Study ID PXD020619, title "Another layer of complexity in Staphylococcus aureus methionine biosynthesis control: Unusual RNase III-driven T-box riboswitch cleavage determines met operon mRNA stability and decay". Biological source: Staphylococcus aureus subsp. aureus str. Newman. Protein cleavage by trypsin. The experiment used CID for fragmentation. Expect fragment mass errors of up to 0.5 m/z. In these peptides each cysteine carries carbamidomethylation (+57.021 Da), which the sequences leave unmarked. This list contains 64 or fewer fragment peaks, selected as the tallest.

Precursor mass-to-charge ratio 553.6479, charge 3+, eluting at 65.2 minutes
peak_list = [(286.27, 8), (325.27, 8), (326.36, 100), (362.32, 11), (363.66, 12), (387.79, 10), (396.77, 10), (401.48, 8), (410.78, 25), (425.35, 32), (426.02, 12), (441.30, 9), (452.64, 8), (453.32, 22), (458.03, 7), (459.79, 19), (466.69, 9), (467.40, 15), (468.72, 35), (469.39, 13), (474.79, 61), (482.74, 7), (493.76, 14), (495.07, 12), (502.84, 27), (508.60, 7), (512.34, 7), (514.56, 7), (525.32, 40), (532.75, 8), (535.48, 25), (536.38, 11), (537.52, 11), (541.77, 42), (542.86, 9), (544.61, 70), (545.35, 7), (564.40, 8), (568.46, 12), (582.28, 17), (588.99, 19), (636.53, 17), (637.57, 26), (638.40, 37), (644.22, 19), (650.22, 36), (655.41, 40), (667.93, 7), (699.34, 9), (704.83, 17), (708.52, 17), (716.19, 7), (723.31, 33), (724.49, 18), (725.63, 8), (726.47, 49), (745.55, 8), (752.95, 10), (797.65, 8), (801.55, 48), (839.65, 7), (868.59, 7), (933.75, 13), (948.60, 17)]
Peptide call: K[+8.0142]LLTGDSPLASNELGK[+8.0142]
Certainty: 99%
Precursor mass error: -0.2 ppm
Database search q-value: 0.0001
Measured neutral mass: 1657.922 Da
Order not shown by the fragments: K1-D6, N12-E13, L14-K16
Matched peaks:
- y7, 726.47
- y6, 655.41
- y9++, 468.72
- b7, 723.31
- b10++, 502.84
- b8++, 410.78
- b6, 636.53
- y7-H2O, 708.52
- b9++, 467.40
- b9, 933.75
- y5, 568.46
- b7++, 362.32
- b15++ or y15-H2O++, 752.95
- y3, 325.27
- y8, 839.65
- b13++, 667.93
- y10++, 512.34